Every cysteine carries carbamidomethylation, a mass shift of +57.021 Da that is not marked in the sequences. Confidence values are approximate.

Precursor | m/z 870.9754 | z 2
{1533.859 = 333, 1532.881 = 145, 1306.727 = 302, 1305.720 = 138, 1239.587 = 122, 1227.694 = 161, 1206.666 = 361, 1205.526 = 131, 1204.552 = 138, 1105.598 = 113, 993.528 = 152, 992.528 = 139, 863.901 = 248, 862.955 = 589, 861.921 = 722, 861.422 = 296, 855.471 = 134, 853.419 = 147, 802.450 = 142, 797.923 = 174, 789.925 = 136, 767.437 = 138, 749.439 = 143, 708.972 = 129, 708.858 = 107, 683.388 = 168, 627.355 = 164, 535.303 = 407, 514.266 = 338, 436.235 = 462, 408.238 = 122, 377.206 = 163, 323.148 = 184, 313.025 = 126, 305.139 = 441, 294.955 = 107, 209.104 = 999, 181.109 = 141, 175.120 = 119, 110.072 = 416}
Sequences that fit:
* HANIVTLHDIIHTEK: firm, 99%
Mods: none
Elemental formula: C77H125N23O23
Mass error: +2.5 ppm
Share of listed intensity explained: 58%
Cleavages seen: 12 of 14
From protein: Cyclin-dependent kinase 16 (CDK16, Q00536)
Protein positions: 220-234
Taxon: Homo sapiens
Measured neutral mass: 1739.936 Da
Residues the ladder does not order: D9-I10, T13-E14
Marked peaks: 377.206 [y3], 514.266 [y4], 627.355 [y5], 855.471 [y7], 992.528 [y8], 1105.598 [y9], 1206.666 [y10], 1305.720 [y11], 1532.881 [y13], 802.450 [y14 2+], 209.104 [b2], 323.148 [b3], 436.235 [b4], 535.303 [b5], 749.439 [b7], 1227.694 [b11], 797.923 [b14 2+], 305.139 [b3-H2O], 181.109 [a2], 408.238 [a4], 110.072 [immonium H], 993.528 [y8 iso1]

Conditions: The biological material was derived from Homo sapiens. The proteins had been digested by trypsin. Peptides were fragmented with HCD.